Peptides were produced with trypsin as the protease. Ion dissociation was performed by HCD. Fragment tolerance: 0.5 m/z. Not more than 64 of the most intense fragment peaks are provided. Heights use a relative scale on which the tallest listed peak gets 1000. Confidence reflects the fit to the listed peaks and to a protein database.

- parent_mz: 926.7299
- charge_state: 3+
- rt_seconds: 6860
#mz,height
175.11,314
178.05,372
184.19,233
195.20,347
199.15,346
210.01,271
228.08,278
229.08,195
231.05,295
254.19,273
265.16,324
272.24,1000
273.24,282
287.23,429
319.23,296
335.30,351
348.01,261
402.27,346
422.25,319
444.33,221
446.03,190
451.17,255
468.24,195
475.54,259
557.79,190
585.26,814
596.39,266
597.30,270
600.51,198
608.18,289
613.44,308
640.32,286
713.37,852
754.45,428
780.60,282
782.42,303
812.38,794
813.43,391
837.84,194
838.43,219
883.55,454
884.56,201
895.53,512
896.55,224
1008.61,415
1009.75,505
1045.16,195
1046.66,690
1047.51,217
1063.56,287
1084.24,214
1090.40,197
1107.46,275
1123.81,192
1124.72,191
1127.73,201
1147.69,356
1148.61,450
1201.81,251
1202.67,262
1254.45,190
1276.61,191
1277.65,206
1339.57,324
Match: GNDDH[+57.0215]WIIDTDYETYAVQYSC[+57.0215]R
Confidence in the match: uncertain
Competing matches: [+57.0215]-GNDDHWIIDTDYETYAVQYSC[+57.0215]R (outside chance)
Positional isomers that this scan does not fully resolve.
Ion assignments (first sequence):
ion	m/z
y1+	175.11
b3+	287.23
y2+	335.30
b4+	402.27
y3+	422.25
y4+	585.26
b5+	596.39
y5+	713.37
b6+	782.42
y6+	812.38
y6+ M+1	813.43
y7+	883.55
y7+ M+1	884.56
b7+	895.53
b7+ M+1	896.55
b8+	1008.61
y8+	1046.66
y8+ M+1	1047.51
y9+	1147.69
y10+	1276.61
b11+	1339.57